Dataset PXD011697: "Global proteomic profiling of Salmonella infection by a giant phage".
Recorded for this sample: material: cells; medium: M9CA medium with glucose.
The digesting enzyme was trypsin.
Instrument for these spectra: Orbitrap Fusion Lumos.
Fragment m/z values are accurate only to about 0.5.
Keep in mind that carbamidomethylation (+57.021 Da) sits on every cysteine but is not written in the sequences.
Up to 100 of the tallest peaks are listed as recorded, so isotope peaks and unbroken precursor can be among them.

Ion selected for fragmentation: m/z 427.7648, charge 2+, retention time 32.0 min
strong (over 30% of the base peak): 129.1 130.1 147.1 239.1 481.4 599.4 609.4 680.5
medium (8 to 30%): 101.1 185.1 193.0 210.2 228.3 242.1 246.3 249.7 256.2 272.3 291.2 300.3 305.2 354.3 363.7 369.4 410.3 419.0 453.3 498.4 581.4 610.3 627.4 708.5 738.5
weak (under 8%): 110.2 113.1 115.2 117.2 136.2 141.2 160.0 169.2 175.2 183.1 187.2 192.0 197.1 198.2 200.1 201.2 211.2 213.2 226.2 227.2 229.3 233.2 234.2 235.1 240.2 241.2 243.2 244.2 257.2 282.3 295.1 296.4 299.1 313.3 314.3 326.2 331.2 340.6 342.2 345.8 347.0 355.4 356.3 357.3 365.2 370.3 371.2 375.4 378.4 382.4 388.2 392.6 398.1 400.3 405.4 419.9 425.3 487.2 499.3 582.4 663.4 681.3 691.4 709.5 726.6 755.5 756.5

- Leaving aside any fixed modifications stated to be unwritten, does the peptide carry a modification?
  No, there is none to report.

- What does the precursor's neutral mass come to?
  Evaluating 2 × (m/z − 1.00728) gives 853.515 Da.

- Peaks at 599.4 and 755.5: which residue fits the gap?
  The spacing of 156.1 matches arginine (R), whose residue mass is 156.1.

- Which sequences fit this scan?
  - VRPGAQVK (confidence 95%)

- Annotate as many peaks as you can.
  147.1 → y1
246.3 → y2
599.4 → y6
300.3 → y6^2+
755.5 → y7
256.2 → b2
410.3 → b4
481.4 → b5
609.4 → b6
305.2 → b6^2+
708.5 → b7
129.1 → y1-18
357.3 → y3-17
738.5 → y7-17
239.1 → b2-17
691.4 → b7-17
453.3 → a5
228.3 → a2 or y2-18
581.4 → a6 or y6-18
419.0 → prec-18^2+
610.3 → b6 iso1
709.5 → b7 iso1

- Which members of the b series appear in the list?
  b2, b4, b5, b6 and b7.

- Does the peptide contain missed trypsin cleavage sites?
  Count: 0.

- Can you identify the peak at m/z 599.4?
  The m/z 599.4 peak is y6, meaning the last 6 residues (PGAQVK), charge 1+.